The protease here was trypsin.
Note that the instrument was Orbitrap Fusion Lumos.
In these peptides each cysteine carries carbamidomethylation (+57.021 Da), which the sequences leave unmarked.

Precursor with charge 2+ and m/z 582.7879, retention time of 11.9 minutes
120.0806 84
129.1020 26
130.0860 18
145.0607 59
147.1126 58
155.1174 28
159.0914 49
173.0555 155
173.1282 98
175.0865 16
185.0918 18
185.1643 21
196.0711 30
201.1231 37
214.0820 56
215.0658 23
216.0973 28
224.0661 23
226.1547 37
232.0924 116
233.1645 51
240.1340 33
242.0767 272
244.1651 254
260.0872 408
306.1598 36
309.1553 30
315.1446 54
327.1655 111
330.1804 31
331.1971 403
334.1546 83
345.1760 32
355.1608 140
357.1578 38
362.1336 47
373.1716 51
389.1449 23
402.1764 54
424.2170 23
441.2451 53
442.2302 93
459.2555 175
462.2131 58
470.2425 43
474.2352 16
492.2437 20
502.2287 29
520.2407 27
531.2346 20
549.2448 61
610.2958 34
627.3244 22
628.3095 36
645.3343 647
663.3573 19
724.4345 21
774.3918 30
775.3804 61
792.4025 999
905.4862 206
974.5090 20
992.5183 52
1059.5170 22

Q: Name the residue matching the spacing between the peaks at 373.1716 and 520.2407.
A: The interval measures 147.0691 and matches phenylalanine (F), residue mass 147.0684.

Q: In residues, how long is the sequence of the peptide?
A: Length: 10 residues.

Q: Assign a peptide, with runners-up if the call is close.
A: DGSLFWQSPK (0.99)

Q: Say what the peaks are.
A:
- immonium F, 120.0806
- y1-H2O, 129.1020
- y1-NH3, 130.0860
- a2, 145.0607
- y1, 147.1126
- immonium W, 159.0914
- b2, 173.0555
- int SL-CO, 173.1282
- int SP, 185.0918
- int SL, 201.1231
- int QS, 216.0973
- y2-H2O, 226.1547
- a3, 232.0924
- b3-H2O, 242.0767
- y2, 244.1651
- b3, 260.0872
- int FW-CO, 306.1598
- int WQ, 315.1446
- y3, 331.1971
- int FW, 334.1546
- a4, 345.1760
- b4-H2O, 355.1608
- b4, 373.1716
- int WQS, 402.1764
- y4-H2O, 441.2451
- y4-NH3, 442.2302
- y4, 459.2555
- int FWQ, 462.2131
- a5, 492.2437
- b5-H2O, 502.2287
- b5, 520.2407
- int FWQS, 549.2448
- y5-H2O, 627.3244
- y5-NH3, 628.3095
- y5, 645.3343
- y6-H2O, 774.3918
- y6-NH3, 775.3804
- y6, 792.4025
- y7, 905.4862
- y8-H2O, 974.5090
- y8, 992.5183